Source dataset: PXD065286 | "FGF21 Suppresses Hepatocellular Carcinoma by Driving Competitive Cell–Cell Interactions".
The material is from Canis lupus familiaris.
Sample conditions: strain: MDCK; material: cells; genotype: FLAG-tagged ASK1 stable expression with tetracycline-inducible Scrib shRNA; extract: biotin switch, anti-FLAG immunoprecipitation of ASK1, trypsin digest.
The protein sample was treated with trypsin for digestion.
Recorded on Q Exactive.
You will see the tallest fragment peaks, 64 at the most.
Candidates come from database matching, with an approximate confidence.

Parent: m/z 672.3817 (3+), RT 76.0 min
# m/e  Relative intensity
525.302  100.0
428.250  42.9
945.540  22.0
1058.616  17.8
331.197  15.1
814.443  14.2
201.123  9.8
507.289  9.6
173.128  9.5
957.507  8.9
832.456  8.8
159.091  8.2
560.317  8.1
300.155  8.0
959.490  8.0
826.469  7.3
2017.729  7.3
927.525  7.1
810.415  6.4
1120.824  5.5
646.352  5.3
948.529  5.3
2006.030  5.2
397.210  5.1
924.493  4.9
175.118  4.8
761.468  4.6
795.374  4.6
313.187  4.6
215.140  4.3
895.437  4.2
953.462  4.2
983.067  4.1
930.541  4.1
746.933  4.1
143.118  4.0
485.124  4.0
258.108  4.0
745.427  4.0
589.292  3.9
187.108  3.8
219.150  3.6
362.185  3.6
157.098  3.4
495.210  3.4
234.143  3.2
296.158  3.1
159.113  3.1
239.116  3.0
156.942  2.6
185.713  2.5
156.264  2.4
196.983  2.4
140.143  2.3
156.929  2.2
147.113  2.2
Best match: KLEQFVSLLMTSIPPPSK [99%]
Calculated mass: 2014.1173 Da | Error: +3.0 ppm | Matched intensity: 67% | Bond coverage: 11 of 17 | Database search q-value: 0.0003 | Source protein: Purine nucleoside phosphorylase (PNP, A0A8C0MLT7) | Protein's organism: Canis lupus
What each peak is: 147.113 is y1; 157.098 is y3-H2O^2; 159.113 is internal-VS-CO; 173.128 is internal-SL-CO; 187.108 is internal-VS; 201.123 is internal-SL; 234.143 is y2; 258.108 is internal-EQ; 313.187 is y3-H2O; 331.197 is y3; 428.250 is y4; 507.289 is y5-H2O; 525.302 is y5; 646.352 is b5; 745.427 is b6; 814.443 is b7-H2O; 826.469 is y8; 832.456 is b7; 927.525 is b8-H2O; 945.540 is b8; 957.507 is y9; 1058.616 is b9